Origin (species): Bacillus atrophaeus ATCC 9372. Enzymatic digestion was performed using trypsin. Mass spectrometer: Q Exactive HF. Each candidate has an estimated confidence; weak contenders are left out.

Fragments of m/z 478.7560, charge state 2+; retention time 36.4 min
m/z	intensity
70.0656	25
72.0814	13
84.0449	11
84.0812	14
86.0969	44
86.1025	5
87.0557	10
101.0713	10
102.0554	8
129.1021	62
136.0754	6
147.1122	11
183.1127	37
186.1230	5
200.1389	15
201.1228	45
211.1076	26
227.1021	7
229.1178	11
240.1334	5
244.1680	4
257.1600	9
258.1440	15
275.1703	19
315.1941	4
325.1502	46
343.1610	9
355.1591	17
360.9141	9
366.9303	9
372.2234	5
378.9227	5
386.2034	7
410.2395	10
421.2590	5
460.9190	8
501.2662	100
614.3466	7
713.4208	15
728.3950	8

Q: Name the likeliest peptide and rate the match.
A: EVNIPEQK
Reliability: 99%

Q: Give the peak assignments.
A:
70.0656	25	imm(P)
72.0814	13	imm(V)
84.0449	11	imm(E-H2O)
84.0812	14	imm(K-NH3)
86.0969	44	imm(L/I)
86.1025	5	?
87.0557	10	imm(N)
101.0713	10	imm(Q)
102.0554	8	a1+
129.1021	62	y1-H2O+
136.0754	6	?
147.1122	11	y1+
183.1127	37	?
186.1230	5	?
200.1389	15	?
201.1228	45	a2+
211.1076	26	b2-H2O+
227.1021	7	int(PE)
229.1178	11	b2+
240.1334	5	?
244.1680	4	?
257.1600	9	y2-H2O+
258.1440	15	y2-NH3+
275.1703	19	y2+
315.1941	4	?
325.1502	46	b3-H2O+
343.1610	9	b3+
355.1591	17	int(PEQ)
360.9141	9	?
366.9303	9	?
372.2234	5	?
378.9227	5	?
386.2034	7	y3-H2O+
410.2395	10	?
421.2590	5	?
460.9190	8	?
501.2662	100	y4+
614.3466	7	y5+
713.4208	15	?
728.3950	8	y6+